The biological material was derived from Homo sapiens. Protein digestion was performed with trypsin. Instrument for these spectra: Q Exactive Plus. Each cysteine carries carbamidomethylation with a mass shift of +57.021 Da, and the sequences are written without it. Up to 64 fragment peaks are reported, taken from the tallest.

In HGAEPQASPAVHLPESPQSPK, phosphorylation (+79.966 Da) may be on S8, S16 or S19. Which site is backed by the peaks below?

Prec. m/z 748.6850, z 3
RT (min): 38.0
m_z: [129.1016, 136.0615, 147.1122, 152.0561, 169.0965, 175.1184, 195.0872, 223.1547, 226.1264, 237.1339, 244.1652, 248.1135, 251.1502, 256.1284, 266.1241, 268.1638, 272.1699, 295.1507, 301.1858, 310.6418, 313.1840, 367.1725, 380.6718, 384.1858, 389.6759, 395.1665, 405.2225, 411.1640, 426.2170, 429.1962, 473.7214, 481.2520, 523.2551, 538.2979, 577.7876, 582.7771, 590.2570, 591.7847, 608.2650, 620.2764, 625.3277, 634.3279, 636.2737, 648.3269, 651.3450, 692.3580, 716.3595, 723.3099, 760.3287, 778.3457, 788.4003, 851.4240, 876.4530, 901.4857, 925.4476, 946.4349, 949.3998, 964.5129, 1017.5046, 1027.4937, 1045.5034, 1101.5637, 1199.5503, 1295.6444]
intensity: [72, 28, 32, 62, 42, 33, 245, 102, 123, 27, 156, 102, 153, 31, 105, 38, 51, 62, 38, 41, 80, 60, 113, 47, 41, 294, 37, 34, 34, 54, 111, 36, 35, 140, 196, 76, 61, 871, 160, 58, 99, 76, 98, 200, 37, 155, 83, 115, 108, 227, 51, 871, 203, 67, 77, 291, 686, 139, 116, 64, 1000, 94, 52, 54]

The observation of y3 at 411.1640 and y5 at 636.2737 is consistent with S19 and inconsistent with S16. S19 fits b12++ at 591.7847, b10 at 946.4349 and y8 at 949.3998; the alternative, S8, fails to. The answer is S19, corresponding to HGAEPQASPAVHLPESPQS[+79.9663]PK.

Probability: 99%
Explained peaks: y1 (147.1122) | y2 (244.1652) | y3 (411.1640) | y5 (636.2737) | y6 (723.3099) | y8 (949.3998) | y10 (1199.5503) | y17++ (925.4476) | b2 (195.0872) | b3 (266.1241) | b4 (395.1665) | b6 (620.2764) | b6++ (310.6418) | b8 (778.3457) | b8++ (389.6759) | b10 (946.4349) | b10++ (473.7214) | b11 (1045.5034) | b11++ (523.2551) | b12++ (591.7847) | b13 (1295.6444) | b13++ (648.3269) | y1-H2O (129.1016) | y3-H3PO4 (313.1840) | y5-H3PO4 (538.2979) | y6-H3PO4 (625.3277) | y8-H3PO4 (851.4240) | y8-H3PO4++ (426.2170) | y9-H3PO4 (964.5129) | y10-H3PO4 (1101.5637) | y17-H3PO4++ (876.4530) | b3-H2O (248.1135) | b8-H2O (760.3287) | b8-H2O++ (380.6718) | b9-H2O++ (429.1962) | b11-H2O (1027.4937) | b12-H2O++ (582.7771) | a4 (367.1725) | a11 (1017.5046) | int. PA (169.0965) | int. HL-CO (223.1547) | int. VH (237.1339) | int. HL (251.1502) | int. ASP (256.1284) | int. PAV (268.1638) | int. PQAS (384.1858) | int. PAVH (405.2225)